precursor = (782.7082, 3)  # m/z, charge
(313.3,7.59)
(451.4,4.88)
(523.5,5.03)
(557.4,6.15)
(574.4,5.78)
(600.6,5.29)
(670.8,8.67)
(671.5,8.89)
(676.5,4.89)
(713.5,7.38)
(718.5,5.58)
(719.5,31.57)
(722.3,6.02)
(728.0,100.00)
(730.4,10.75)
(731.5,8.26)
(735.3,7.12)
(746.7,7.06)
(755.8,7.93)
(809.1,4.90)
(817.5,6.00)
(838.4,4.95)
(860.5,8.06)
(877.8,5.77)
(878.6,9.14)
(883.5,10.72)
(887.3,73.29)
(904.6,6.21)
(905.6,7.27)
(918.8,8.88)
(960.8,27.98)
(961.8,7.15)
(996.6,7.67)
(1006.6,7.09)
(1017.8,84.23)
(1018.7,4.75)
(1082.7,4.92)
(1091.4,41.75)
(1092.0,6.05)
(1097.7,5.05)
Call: (+304.21)-AGTM(+15.99)SDLTNEEFRFNFF
Conf.: 90%
Next best: nothing close
Mods: an iTRAQ 8-plex tag on the N-terminus and oxidation on M4; Chemical formula: C98[13C]7H152N25[15N]O33S; Calculated mass: 2345.0941 Da; Intensity explained: 54%; Bonds covered: 9 of 16; Protein match: Similar to human chromosome 8 open reading frame 33 (C7h8orf33, D3ZDG0); Location: 284-300; Stretches of unproven order: A1-D6, N9-E10, E11-F12
Fragment assignments:
m/z 313.3: y2
m/z 574.4: y4
m/z 730.4: y5
m/z 1006.6: y7
m/z 883.5: b6
m/z 996.6: b7
m/z 1097.7: b8
m/z 670.8: b10++
m/z 809.1: b12++
m/z 887.3: b13++
m/z 960.8: b14++
m/z 1017.8: b15++
m/z 1091.4: b16++
m/z 557.4: y4-NH3
m/z 713.5: y5-NH3
m/z 860.5: y6-NH3

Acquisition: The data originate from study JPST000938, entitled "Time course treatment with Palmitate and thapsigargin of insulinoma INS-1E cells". Sample origin: Rattus rattus. Sample conditions: material: INS-1E insulinoma cells; strain: INS-1E. The proteins were cleaved with trypsin. Note that the data were acquired on LTQ Orbitrap Velos with CID fragmentation. MS2 resolution: low (0.5 m/z tolerance).